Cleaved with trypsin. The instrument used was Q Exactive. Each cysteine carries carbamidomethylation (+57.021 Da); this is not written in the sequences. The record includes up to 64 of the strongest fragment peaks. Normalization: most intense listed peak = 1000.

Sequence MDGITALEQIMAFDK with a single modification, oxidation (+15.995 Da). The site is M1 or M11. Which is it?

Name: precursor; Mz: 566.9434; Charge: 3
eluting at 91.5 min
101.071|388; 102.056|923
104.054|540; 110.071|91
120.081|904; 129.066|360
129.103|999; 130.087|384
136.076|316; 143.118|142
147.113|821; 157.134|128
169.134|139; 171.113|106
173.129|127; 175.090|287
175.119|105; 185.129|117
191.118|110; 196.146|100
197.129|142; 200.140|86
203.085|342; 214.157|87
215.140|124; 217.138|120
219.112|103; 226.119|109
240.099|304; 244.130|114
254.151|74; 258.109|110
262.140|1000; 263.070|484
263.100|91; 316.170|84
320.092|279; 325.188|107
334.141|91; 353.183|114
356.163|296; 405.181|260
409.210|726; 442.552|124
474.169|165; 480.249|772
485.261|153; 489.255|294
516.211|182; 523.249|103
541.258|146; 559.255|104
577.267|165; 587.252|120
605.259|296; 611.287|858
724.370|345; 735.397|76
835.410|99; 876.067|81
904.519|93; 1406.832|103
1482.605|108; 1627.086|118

The modified site is M1, giving M(ox)DGITALEQIMAFDK. The ions b2 at 263.070, y5 at 611.287 and y6 at 724.370 fit M1 and not M11.

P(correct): 99%
Matched peaks: 101.071: immonium Q | 102.056: immonium E | 104.054: immonium M | 120.081: immonium F | 129.103: y1-H2O | 130.087: y1-NH3 | 143.118: internal GI-CO | 147.113: y1 | 157.134: internal AL-CO | 171.113: internal GI | 175.090: internal MA-CO | 185.129: internal AL | 191.118: internal AF-CO | 197.129: internal IT-H2O | 203.085: internal MA | 215.140: internal IT | 219.112: internal AF | 240.099: internal EQ-H2O | 244.130: y2-H2O | 258.109: internal EQ | 262.140: y2 | 263.070: b2 | 316.170: internal IMA | 320.092: b3 | 334.141: internal AFD | 409.210: y3 | 480.249: y4 | 516.211: b5-H2O | 577.267: a6 | 587.252: b6-H2O | 605.259: b6 | 611.287: y5 | 724.370: y6 | 835.410: y7-NH3